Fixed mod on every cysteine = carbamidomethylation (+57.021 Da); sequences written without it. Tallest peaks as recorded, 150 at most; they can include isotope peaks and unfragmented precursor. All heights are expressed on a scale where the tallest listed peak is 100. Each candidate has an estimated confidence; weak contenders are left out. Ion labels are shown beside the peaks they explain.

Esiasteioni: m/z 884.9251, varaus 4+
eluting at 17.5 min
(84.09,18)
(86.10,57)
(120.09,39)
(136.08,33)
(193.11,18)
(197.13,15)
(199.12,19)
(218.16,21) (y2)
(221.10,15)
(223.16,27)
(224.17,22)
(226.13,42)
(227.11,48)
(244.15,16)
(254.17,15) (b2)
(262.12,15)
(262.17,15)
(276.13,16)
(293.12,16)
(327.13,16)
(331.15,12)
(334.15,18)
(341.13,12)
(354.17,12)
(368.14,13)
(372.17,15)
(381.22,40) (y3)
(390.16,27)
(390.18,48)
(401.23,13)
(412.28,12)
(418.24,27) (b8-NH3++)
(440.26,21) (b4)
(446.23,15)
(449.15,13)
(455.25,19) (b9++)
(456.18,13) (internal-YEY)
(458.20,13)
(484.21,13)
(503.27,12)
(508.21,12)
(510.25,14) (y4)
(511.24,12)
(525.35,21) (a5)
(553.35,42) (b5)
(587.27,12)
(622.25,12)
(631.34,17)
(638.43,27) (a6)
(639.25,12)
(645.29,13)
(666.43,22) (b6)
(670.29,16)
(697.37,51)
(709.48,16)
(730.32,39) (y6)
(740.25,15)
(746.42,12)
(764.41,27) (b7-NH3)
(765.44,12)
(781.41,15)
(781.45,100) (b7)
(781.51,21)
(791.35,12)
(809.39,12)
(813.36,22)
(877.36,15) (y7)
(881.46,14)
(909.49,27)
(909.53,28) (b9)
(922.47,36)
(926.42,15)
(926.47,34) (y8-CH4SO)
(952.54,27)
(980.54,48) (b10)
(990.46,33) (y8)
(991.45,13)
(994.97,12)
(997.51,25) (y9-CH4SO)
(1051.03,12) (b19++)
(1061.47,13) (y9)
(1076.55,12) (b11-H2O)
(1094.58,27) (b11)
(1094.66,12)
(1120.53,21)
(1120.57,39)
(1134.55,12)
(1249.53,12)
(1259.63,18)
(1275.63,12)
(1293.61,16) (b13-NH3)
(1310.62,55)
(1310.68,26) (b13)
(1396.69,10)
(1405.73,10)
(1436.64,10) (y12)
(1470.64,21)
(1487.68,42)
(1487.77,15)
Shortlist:
- RPSVLLDAGANTDCKPEYLIDFALM(+15.99)GYEYAK: 0.99
Mods: oxidation on M25
Chemical formula: C158H242N38O50S2
Precursor error: -8.2 ppm
Protein match: Phosphate acyltransferase (plsX, O24993)
Neutral mass: 3535.671 Da
Stretches of unproven order: R1-P2, S3-V4, A8-G9, T12-D13, C14-L19, I20-F22, G26-Y27, A30-K31

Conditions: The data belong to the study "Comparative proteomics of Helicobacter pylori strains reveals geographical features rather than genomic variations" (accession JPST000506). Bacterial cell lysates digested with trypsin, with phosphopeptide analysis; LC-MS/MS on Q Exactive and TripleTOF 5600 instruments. The sample: organism: Helicobacter pylori. The protease used was trypsin.